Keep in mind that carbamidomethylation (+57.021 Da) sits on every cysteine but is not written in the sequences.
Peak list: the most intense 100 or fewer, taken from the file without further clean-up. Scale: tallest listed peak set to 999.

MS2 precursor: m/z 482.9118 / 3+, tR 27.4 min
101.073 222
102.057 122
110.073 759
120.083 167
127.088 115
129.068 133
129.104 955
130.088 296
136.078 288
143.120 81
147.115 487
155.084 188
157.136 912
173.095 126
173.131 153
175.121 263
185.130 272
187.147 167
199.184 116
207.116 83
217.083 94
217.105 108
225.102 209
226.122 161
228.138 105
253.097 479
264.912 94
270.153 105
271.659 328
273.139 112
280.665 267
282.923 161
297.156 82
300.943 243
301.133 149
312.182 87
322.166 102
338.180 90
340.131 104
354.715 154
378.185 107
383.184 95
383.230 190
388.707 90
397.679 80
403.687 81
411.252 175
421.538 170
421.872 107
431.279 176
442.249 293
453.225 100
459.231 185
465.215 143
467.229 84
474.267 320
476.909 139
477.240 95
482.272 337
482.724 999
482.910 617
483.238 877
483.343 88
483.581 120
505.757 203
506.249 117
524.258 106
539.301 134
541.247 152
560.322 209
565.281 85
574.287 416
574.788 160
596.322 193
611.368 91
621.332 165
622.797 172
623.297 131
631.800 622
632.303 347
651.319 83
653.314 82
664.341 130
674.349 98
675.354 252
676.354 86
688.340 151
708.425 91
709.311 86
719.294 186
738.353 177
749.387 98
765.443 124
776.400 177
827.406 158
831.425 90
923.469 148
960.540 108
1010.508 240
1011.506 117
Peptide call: ALN[+0.9840]HSFTDEQRK [99%]
Elemental formula: C61H95N19O22 | Calculated mass: 1445.6899 Da | Precursor mass error: +16.3 ppm | Bond coverage: 10 of 11 | Source protein: Coproporphyrin III ferrochelatase (hemH, A0A2X0R689) | Location: 162-173 | Organism: Brochothrix thermosphacta | Precursor neutral mass: 1445.714 Da
Marked peaks: 147.115 is y1, 431.279 is y3, 560.322 is y4, 280.665 is y4++, 675.354 is y5, 338.180 is y5++, 776.400 is y6, 388.707 is y6++, 923.469 is y7, 1010.508 is y8, 505.757 is y8++, 574.287 is y9++, 631.800 is y10++, 421.538 is y10+++, 688.340 is y11++, 459.231 is y11+++, 185.130 is b2, 524.258 is b5, 129.104 is y1-H2O, 130.088 is y1-NH3, 271.659 is y4-H2O++, 565.281 is y9-H2O++, 622.797 is y10-H2O++, 506.249 is b5-H2O, 653.314 is b6-H2O, 157.136 is a2, 476.909 is precursor-H2O+++, 482.910 is precursor+++, 340.131 is int(N[+0.9840]HS), 101.073 is Imm-Q, 102.057 is Imm-E, 110.073 is Imm-H, 120.083 is Imm-F, 421.872 is y10+++ M+1, 477.240 is precursor-H2O+++ M+1, 574.788 is y9++ M+1, 623.297 is y10-H2O++ M+1, 632.303 is y10++ M+1, 676.354 is y5 M+1, 1011.506 is y8 M+1

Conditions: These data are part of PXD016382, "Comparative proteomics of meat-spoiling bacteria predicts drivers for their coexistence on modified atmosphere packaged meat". The proteins had been digested by trypsin. Fragmentation by HCD; spectra measured on Q Exactive HF-X.